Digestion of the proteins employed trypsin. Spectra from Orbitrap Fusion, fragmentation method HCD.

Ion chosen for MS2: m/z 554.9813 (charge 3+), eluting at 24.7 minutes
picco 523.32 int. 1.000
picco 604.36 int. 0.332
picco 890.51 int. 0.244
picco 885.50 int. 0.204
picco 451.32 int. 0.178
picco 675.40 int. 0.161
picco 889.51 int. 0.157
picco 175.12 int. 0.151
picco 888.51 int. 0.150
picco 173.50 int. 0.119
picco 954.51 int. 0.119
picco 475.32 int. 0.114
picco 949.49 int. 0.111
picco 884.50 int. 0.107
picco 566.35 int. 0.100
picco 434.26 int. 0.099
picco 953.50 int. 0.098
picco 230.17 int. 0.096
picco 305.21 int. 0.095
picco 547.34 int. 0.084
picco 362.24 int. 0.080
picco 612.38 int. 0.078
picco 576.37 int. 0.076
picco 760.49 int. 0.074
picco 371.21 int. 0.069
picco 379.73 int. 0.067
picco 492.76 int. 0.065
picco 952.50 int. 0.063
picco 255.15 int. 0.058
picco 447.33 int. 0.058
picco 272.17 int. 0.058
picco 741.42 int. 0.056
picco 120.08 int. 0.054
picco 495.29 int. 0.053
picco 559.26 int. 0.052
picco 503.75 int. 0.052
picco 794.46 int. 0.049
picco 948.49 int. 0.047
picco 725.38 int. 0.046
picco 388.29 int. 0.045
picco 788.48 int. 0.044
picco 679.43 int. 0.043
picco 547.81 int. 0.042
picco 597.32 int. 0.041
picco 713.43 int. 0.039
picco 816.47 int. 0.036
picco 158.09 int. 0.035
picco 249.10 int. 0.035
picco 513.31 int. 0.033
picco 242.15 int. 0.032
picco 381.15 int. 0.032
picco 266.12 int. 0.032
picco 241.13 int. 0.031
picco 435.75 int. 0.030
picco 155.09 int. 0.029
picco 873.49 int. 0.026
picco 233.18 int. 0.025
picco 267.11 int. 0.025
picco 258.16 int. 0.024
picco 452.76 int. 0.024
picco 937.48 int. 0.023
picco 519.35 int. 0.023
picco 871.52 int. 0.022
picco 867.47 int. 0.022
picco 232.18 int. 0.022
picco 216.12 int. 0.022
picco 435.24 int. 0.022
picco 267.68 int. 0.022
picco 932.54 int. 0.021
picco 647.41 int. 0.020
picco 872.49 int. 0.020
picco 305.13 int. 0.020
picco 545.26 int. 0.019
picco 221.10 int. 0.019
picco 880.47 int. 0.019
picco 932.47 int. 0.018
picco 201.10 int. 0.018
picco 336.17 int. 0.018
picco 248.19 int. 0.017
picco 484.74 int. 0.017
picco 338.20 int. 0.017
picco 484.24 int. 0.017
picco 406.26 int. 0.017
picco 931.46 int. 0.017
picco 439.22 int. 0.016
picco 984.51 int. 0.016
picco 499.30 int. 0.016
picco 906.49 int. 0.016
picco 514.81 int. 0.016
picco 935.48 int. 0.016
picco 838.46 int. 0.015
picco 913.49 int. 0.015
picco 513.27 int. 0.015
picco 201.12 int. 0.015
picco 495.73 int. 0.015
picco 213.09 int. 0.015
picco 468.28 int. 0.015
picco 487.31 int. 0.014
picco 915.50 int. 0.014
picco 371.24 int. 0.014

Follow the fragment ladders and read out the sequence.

With m/z 554.9813 and charge 3+, the precursor has a neutral mass of 1661.922 Da.

From the C-terminus, the y series, with water plus one proton (19.018) as its origin:
y1 451.32: +432.30 = K(+304.21)
y2 566.35: +115.03 = D
y3 679.43: +113.08 = L/I
y4 794.46: +115.03 = D
Delta mass, final y ion to intact peptide (MH+): 868.47 = a gap, left open

The b ions, taken from the N-terminus, build up from a proton (1.007):
b1 362.24: +361.23 = G with the terminal +304.21
b2 475.32: +113.08 = L/I
b3 604.36: +129.04 = E
b4 741.42: +137.06 = H
b6 984.51: +243.09 = tentatively D + Q, or E + N, or G + W, order unknown
Gap from the last b ion to MH+ - H2O: 660.41 = a gap, left open

Between the cleavages of b 741.42 and y 794.46, by the precursor mass: 128.06 = Q

The peptide assignment is (tmtpro)-GLEHQDLDK(tmtpro), for which the calculated mass is 1661.923 Da. Telling L from I takes more than these masses.

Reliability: firm
Fragment ions: 305.21: tag ion | 362.24: b1 | 371.21: b4++ | 381.15: internal HQD | 435.24: b5++ | 447.33: a2 | 451.32: y1 | 452.76: y5-H2O++ | 475.32: b2 | 484.24: b6-NH3++ | 484.74: b6-NH3++ 13C | 492.76: b6++ | 566.35: y2 | 576.37: a3 | 604.36: b3 | 679.43: y3 | 713.43: a4 | 741.42: b4 | 794.46: y4 | 984.51: b6